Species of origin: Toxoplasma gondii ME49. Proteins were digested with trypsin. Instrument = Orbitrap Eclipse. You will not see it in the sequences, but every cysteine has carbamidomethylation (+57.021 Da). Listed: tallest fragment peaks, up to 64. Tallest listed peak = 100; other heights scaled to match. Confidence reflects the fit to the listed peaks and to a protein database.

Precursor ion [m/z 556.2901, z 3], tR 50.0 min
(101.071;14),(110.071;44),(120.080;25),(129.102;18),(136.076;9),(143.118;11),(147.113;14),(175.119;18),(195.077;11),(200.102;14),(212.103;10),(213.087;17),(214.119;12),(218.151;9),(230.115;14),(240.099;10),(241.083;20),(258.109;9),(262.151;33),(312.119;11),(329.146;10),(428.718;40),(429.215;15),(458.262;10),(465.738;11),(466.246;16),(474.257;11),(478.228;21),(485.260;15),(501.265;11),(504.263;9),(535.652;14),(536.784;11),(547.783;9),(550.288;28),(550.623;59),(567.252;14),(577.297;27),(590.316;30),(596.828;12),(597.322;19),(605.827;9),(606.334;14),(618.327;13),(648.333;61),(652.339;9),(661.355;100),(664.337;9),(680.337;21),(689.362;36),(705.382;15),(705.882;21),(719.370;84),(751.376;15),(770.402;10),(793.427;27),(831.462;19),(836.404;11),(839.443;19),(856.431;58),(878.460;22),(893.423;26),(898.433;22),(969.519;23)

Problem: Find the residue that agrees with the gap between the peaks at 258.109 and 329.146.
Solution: Gap: 71.037 | Match: alanine (A) | Residue mass: 71.037

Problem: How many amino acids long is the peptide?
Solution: The peptide has 15 residues.

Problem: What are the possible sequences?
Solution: QEAQQLLHAAVSESR
Confidence: high

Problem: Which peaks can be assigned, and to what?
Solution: 661.36 y12-NH3++; 719.37 y7; 648.33 y6; 856.43 y8; 110.07 imm(H); 428.72 y8++; 262.15 y2; 550.29 precursor-H2O+++; 793.43 b7-H2O; 577.30 y5; 969.52 y9; 705.88 y13++ M+1; 478.23 y4; 680.34 b6-H2O; 241.08 b2-NH3; 597.32 y11-NH3++; 175.12 y1; 485.26 y9++; 705.38 y13++; 101.07 a1; 230.12 a2; 567.25 b5-H2O; 200.10 internal AQ; 596.83 y11-H2O++; 501.27 b9-H2O++; 536.78 b10-H2O++; 312.12 b3-NH3; 240.10 b2-H2O; 329.15 b3; 258.11 b2; 605.83 y11++

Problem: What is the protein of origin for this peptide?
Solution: DnaK family protein (TGME49_219310, A0A125YW69), residues 685 to 699.

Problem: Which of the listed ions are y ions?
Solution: y1, y2, y4, y5, y6, y7, y8, y9, y11 and y13.

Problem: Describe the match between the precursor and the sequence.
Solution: m/z calculated: 556.2884. Resulting error: +3.0 ppm.

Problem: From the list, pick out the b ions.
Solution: b2 and b3.